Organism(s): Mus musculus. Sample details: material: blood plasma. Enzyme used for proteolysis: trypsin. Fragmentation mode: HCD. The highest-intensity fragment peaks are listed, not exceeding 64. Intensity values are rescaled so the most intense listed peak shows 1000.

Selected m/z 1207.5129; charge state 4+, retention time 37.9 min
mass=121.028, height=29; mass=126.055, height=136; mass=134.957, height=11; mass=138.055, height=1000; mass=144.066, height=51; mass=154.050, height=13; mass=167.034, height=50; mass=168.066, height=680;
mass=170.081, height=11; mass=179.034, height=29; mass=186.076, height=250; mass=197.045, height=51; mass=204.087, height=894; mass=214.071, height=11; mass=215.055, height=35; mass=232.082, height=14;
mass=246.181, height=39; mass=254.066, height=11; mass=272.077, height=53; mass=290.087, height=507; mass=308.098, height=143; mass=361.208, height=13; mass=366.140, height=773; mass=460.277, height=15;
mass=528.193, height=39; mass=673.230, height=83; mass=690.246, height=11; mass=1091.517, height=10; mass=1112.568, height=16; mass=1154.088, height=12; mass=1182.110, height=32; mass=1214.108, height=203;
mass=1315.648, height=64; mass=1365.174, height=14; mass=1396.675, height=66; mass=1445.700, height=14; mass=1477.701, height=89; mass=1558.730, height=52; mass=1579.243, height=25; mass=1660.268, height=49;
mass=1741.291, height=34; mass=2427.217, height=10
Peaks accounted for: nothing assigned
Candidate sequences: unknown